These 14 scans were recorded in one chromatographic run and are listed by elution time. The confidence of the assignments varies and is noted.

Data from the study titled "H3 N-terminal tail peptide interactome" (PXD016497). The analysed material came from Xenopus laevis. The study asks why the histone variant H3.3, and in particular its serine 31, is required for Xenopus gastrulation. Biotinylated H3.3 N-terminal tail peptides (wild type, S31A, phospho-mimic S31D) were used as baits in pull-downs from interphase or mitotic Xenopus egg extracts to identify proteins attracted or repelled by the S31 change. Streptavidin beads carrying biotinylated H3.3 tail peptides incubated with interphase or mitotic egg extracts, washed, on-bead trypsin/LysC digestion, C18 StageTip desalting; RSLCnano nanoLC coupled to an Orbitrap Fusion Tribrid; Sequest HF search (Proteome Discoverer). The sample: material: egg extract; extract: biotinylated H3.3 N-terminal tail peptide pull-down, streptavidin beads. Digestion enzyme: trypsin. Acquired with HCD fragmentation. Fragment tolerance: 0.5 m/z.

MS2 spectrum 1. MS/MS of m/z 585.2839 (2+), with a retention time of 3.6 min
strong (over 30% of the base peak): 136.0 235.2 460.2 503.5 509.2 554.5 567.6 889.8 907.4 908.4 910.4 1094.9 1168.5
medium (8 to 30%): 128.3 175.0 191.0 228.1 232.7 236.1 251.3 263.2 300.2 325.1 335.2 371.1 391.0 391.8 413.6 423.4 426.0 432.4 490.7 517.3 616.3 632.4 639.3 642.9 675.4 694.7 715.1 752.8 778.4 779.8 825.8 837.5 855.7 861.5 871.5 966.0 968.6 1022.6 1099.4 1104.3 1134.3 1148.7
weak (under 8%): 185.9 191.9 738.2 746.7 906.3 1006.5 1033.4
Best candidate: no confident match

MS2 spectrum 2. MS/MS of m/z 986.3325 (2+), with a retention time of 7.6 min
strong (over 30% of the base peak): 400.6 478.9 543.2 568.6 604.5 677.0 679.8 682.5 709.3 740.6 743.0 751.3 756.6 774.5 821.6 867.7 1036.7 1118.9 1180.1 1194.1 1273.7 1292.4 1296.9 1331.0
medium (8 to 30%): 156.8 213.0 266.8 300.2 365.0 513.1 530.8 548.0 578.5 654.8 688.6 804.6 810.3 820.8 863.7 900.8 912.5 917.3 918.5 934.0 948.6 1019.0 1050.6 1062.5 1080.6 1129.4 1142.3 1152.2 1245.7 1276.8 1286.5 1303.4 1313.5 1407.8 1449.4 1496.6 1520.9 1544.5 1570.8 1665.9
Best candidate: no peptide assigned

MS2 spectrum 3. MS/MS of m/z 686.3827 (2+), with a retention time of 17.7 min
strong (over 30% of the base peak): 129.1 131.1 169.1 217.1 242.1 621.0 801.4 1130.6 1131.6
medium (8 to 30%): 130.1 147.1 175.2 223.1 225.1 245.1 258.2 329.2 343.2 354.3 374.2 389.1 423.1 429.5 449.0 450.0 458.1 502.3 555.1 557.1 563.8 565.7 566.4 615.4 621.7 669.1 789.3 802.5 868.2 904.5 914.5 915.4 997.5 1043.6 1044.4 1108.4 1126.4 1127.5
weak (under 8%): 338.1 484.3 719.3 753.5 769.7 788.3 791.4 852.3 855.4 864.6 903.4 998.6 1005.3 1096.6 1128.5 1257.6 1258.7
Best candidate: LQSEIDALKAQR
Posterior probability: 0.99
Modified residues: none; Molecular formula: C58H102N18O20; Bonds covered: 9 of 11
Matched peaks:
y1 175.2
b2-NH3 225.1
b2 242.1
b3 329.2
y3 374.2
b4 458.1
y4-H2O 484.3
y4 502.3
y5 615.4
y11-H2O++ 621.0
y7 801.4
y7 iso1 802.5
b8-H2O 852.3
y8 914.5
y8 iso1 915.4
b9 998.6
y9 1043.6
y9 iso1 1044.4
y10 1130.6
y10 iso1 1131.6
y11 1258.7

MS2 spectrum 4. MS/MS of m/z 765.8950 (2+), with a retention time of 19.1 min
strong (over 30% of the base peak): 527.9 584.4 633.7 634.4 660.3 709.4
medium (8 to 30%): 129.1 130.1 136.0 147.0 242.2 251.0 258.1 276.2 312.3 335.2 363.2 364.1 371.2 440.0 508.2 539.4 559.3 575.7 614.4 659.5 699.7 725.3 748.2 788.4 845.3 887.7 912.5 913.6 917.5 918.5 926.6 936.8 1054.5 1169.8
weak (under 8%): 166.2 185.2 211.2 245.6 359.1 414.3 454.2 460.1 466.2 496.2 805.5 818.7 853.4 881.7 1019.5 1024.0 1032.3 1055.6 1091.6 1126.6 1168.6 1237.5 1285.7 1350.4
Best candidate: none found

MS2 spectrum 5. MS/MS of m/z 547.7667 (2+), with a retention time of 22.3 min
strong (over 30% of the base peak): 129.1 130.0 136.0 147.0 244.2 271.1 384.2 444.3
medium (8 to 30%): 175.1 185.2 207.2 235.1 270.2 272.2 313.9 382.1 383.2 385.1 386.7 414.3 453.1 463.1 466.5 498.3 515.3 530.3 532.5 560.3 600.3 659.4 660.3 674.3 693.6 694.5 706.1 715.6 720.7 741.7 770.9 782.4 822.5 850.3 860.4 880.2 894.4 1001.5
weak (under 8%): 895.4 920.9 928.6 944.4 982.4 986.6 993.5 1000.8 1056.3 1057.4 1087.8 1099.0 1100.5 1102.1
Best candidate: unidentified

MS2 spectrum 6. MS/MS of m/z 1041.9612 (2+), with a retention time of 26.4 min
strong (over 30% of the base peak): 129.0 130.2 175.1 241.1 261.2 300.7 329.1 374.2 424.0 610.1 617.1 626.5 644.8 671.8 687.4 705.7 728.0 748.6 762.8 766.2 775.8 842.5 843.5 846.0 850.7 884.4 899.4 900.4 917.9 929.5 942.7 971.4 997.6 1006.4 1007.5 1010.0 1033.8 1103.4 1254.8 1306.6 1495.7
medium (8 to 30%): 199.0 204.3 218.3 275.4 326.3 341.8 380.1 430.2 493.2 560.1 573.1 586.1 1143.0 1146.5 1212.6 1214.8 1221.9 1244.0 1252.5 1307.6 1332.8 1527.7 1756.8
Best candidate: no reliable match

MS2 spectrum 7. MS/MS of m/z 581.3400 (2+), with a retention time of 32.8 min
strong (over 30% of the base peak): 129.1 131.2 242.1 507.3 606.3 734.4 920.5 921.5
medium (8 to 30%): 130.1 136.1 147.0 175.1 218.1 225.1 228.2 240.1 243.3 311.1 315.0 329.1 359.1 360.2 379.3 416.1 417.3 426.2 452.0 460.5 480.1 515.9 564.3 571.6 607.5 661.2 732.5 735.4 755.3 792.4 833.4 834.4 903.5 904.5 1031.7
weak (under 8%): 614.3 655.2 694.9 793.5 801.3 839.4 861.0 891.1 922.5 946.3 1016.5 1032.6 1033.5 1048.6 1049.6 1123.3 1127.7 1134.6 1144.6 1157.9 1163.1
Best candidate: no confident match

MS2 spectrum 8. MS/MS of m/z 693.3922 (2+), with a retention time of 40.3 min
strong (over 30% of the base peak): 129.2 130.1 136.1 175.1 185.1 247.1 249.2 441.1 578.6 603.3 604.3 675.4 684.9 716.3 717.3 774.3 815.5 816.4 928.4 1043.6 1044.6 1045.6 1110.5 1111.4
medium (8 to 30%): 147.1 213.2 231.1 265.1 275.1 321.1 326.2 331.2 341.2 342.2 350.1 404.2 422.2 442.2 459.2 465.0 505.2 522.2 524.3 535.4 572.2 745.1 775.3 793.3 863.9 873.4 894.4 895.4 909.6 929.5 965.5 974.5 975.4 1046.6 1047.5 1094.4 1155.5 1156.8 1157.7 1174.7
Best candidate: VLQATVVAVGEGSR
Posterior probability: 0.99
Modified residues: none; Molecular formula: C59H104N18O20; Bonds covered: 8 of 13; From protein: 10 kDa heat shock protein, mitochondrial (hspe1.S, A0A974BV63); Organism: Xenopus laevis
Matched peaks:
y1 175.1
a2 185.1
b2 213.2
b3 341.2
y5 505.2
y7 675.4
y8 774.3
y8 iso1 775.3
y9 873.4
y10 974.5
y10 iso1 975.4
y11 1045.6
y11 iso1 1046.6

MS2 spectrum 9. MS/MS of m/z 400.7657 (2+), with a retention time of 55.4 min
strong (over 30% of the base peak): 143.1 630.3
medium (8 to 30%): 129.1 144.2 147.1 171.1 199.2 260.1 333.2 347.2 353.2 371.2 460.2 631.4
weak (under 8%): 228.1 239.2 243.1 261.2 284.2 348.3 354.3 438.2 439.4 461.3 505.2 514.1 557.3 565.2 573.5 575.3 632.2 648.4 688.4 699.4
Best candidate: GLGILSLK
Posterior probability: 0.90
Modified residues: none; Molecular formula: C37H69N9O10; Bonds covered: 6 of 7
Matched peaks:
y1-H2O 129.1
a2 143.1
y1 147.1
b2 171.1
b3 228.1
y2-NH3 243.1
y2 260.1
y3 347.2
y4 460.2
y4 iso1 461.3
y6 630.3
y6 iso1 631.4

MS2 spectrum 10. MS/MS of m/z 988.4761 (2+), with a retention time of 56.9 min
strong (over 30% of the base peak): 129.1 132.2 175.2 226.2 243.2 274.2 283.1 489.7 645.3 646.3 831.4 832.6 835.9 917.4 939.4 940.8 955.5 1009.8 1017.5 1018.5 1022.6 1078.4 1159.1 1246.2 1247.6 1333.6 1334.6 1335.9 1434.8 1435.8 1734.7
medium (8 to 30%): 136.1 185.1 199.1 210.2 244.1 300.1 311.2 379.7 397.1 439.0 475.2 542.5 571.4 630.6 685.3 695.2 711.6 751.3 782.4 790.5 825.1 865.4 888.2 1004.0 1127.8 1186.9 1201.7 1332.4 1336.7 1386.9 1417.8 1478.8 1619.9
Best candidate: NQNGQTSTQWSVEEIVR
Posterior probability: 0.99
Modified residues: none; Molecular formula: C82H130N26O31; Bonds covered: 8 of 16; From protein: Importin subunit alpha (kpna2.L, Q7ZYI0); Organism: Xenopus laevis
Matched peaks:
y1 175.2
b2-NH3 226.2
b2 243.2
y2 274.2
b4-NH3 397.1
b5 542.5
y5 645.3
y7 or b8 831.4
y8 1017.5
y8 iso1 1018.5
y11 1333.6
y11 iso1 1334.6
y12-NH3 1417.8
y12 1434.8
y12 iso1 1435.8
y14 1619.9

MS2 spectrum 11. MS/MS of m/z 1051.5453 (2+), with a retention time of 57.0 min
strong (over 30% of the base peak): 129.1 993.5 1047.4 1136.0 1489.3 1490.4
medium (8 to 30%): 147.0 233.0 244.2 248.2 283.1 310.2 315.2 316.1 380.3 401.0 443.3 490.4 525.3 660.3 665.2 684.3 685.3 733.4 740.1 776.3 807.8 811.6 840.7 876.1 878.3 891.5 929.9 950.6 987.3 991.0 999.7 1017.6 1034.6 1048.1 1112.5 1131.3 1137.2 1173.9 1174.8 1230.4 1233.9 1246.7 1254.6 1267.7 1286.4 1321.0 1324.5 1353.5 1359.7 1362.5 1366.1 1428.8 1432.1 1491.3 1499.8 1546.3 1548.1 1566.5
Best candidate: unknown

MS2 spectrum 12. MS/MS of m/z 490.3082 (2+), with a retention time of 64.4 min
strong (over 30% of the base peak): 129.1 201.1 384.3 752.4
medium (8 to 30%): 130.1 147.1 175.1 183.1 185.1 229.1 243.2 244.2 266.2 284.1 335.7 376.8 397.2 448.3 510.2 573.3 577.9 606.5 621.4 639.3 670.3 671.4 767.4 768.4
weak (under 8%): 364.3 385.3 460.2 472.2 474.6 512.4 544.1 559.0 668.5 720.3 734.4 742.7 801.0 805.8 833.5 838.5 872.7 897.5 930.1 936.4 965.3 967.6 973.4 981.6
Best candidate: no peptide assigned

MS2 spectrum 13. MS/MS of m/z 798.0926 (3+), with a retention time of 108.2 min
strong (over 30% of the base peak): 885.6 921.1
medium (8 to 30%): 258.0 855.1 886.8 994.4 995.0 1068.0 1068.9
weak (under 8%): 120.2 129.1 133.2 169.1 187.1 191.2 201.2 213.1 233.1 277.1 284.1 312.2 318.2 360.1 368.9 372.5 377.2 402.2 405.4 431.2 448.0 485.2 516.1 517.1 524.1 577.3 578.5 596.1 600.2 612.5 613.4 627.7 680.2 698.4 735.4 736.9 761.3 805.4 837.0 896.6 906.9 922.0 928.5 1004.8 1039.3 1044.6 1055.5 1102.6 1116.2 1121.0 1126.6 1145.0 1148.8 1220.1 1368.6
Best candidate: SGLFFAPSLIQSVASQIEDARR
Posterior probability: 0.90
Modified residues: none; Molecular formula: C106H170N30O33; Bonds covered: 7 of 21
Matched peaks:
Imm-F 120.2
b3 258.0
y3 402.2
b4 405.4
y13++ 736.9
y15++ 837.0
y16++ 885.6
y17++ 921.1
y18++ 994.4
y19++ 1068.0
y10-H2O 1126.6

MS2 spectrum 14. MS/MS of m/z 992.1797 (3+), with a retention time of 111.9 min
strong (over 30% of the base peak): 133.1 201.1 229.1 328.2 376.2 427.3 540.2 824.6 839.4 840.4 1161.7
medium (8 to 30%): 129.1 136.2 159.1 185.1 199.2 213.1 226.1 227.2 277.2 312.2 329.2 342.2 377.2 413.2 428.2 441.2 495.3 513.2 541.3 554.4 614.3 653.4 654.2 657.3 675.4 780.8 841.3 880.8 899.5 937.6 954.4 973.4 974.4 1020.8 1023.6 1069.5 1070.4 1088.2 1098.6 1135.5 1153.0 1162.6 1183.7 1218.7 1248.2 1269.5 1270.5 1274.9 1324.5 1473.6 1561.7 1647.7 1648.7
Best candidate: DLVVLLFETALLSSGFSLDDPQTHSNR
Posterior probability: 0.99
Modified residues: none; Molecular formula: C132H208N34O44; Bonds covered: 20 of 26
Matched peaks:
a2 201.1
b2 229.1
b3 328.2
y3 376.2
y3 iso1 377.2
b4 427.3
b4 iso1 428.2
y4-H2O 495.3
y4 513.2
b5 540.2
b5 iso1 541.3
y5 614.3
b6 653.4
y14++ 780.8
y15++ 824.6
y7 839.4
y7 iso1 840.4
y16++ 880.8
y17++ 937.6
y8 954.4
y18++ 973.4
y19++ 1023.6
y9 1069.5
y9 iso1 1070.4
y20++ 1088.2
y21++ 1161.7
y11 1269.5
y11 iso1 1270.5
y23++ 1274.9
y24++ 1324.5
y13 1473.6
y15 1647.7